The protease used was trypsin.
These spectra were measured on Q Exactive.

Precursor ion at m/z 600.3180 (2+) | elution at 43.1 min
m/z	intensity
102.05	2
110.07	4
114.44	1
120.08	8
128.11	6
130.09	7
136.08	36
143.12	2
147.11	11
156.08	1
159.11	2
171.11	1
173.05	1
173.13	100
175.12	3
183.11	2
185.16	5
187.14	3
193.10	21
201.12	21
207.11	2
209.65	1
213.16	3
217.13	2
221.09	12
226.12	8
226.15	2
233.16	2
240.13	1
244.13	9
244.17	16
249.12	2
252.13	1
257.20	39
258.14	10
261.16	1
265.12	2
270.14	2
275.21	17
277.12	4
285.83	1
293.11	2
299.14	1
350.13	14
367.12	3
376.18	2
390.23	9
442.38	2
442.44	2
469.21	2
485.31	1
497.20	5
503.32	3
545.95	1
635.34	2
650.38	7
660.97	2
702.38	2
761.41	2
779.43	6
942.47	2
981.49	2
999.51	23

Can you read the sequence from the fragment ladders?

Neutral precursor mass: 1198.621 Da, from m/z 600.3180 at charge 2+.

Beginning at water plus a proton (19.018), read the y ions from the C-terminus:
y1 147.11: +128.09 = K
y2 275.21: +128.10 = K
y3 390.23: +115.02 = D
y4 503.32: +113.09 = L/I
y5 650.38: +147.06 = F
y6 779.43: +129.05 = E
y8 999.51: +220.08 = a mass that would fit G + Y
MH+ - last y ion: 200.12 = a mass that would fit L/I + S, or T + V

Start at 1.007 (a proton) and follow the b series from the N-terminus:
b2 201.12: +200.11 = a mass that would fit L/I + S, or T + V
b3 258.14: +57.02 = G

The complement of y 779.43 lies 163.07 from b 258.14: Y

Partial sequence: [200.11]GYEFLDKK. L = Leu or Ile.

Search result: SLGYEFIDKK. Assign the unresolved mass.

Gap 200.11 -> SL (200.116)
Its calculated mass is 1198.623 Da, and the precursor gives 1198.621.

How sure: 0.99
Fragment matches:
y1: 147.11
y2: 275.21
y3: 390.23
y4: 503.32
y5: 650.38
y6: 779.43
y8: 999.51
b2: 201.12
b3: 258.14
y1-NH3: 130.09
y2-H2O: 257.20
y4-H2O: 485.31
y6-H2O: 761.41
b2-H2O: 183.11
b3-H2O: 240.13
a2: 173.13
internal LG-CO: 143.12
internal LG: 171.11
internal GY-CO: 193.10
internal GY: 221.09
internal FI-CO: 233.16
internal DK: 244.13
internal EF-CO: 249.12
internal FI: 261.16
internal YE-CO: 265.12
internal EF: 277.12
internal YE: 293.11
internal GYE: 350.13
internal FID: 376.18
internal GYEF: 497.20
immonium E: 102.05
immonium F: 120.08
immonium Y: 136.08